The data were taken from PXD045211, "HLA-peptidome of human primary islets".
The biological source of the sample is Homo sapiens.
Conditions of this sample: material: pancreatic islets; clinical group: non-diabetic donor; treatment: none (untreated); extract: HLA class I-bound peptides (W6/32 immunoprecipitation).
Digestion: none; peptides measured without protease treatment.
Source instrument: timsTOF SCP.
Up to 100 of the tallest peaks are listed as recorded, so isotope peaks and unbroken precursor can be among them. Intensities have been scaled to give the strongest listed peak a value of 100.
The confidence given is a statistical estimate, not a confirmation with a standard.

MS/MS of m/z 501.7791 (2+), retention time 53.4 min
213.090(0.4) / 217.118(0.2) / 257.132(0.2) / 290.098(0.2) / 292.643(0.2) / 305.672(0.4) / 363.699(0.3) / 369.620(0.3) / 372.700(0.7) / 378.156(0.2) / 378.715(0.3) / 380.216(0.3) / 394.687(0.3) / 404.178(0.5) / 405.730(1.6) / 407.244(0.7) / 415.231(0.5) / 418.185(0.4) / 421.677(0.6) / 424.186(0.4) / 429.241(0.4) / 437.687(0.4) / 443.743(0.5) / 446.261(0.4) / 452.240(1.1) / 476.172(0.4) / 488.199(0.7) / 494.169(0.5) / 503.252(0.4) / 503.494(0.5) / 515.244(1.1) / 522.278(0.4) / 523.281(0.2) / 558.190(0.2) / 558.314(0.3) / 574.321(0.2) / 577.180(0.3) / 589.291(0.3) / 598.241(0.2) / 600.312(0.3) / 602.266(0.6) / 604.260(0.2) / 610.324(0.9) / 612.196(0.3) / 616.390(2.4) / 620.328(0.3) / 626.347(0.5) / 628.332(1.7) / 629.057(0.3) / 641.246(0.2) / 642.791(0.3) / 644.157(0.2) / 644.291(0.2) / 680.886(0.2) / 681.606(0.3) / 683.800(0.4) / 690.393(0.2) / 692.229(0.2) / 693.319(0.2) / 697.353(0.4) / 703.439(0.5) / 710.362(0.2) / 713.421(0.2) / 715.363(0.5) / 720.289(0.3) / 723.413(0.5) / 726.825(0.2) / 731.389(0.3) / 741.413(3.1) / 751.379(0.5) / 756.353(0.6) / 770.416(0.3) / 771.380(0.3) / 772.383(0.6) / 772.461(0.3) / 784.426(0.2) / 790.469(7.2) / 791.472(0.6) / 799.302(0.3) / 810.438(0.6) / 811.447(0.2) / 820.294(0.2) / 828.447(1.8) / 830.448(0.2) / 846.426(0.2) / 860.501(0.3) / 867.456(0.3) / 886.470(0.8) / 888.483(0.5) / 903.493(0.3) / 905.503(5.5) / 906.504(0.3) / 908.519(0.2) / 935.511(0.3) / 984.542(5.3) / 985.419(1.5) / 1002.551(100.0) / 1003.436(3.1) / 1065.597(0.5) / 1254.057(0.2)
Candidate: PDSSKLLSGV (confidence 99%)
Modified residues: none | Chemical formula: C43H75N11O16 | Monoisotopic mass: 1001.5393 Da | Error: +4.3 ppm | Intensity explained: 75% | Backbone bonds with an ion: 7 of 9 | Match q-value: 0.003 | Protein: Mannosyl-oligosaccharide 1,2-alpha-mannosidase IA (MAN1A1, P33908) | Residues: 63-72 | Residues the ladder does not order: S4-K5, G9-V10
Peak labels: precursor (1002.551), y8 (790.469), y9 (905.503), b7 (741.413), b8 (828.447), b6 (628.332), b5 (515.244), b6-H2O (610.324), y8 13C (791.472), b8-H2O (810.438), b7-H2O (723.413), y9-NH3 (888.483), y7 (703.439), b2 (213.090), y8-H2O (772.461), y9 13C (906.504), b9-H2O (867.456), b8-H2O 13C (811.447), a7 (713.421)